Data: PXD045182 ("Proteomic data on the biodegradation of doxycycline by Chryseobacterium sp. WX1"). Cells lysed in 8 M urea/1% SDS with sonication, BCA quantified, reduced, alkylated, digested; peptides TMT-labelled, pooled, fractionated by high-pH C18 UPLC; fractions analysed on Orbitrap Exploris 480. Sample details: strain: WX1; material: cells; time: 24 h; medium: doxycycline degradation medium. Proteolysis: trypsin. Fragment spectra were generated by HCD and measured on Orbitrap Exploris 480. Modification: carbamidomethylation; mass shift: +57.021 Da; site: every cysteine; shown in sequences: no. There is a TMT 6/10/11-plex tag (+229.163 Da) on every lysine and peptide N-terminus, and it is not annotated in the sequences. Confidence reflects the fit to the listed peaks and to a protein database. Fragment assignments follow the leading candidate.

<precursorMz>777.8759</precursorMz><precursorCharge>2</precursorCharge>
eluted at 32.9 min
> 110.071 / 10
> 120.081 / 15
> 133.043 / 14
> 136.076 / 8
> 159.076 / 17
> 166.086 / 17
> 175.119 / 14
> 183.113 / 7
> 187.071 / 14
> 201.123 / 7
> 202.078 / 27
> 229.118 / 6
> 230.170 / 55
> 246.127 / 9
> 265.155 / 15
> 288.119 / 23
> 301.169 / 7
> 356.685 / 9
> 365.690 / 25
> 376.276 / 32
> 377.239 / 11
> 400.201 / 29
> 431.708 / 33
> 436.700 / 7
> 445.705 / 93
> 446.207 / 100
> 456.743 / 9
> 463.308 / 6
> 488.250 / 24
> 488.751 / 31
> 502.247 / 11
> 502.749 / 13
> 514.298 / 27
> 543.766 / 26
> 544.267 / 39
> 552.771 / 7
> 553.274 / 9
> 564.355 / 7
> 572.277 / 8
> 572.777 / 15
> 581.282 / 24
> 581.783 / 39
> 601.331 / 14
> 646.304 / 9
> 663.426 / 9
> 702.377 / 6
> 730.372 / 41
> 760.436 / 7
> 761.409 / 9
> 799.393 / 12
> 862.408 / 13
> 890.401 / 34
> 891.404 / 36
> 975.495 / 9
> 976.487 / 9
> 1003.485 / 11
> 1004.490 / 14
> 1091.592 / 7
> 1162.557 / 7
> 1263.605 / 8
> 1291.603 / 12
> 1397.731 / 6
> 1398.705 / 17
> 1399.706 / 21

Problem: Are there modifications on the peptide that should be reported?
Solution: Negative.

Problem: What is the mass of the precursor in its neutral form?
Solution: Using (m/z − 1.00728) × 2, the mass is 1553.737 Da.

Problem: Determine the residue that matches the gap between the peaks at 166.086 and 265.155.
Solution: Difference 99.069, in line with valine (V) (residue mass 99.068).

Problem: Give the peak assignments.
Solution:
166.086: y1
265.155: y2
377.239: b1
514.298: b2
601.331: b3
730.372: b4
890.401: b5
445.705: b5++
1003.485: b6
502.247: b6++
552.771: b7++
581.282: b8++
436.700: b5-H2O++
543.766: b7-H2O++
572.277: b8-H2O++
702.377: a4
862.408: a5
975.495: a6
288.119: int(TGE)
110.071: immonium H
120.081: immonium F
133.043: immonium C(cam)
230.170: whole tag
446.207: b5++ M+1
502.749: b6++ M+1
553.274: b7++ M+1
891.404: b5 M+1
1004.490: b6 M+1

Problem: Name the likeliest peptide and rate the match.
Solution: FHSECITGEVF
Conf.: 99%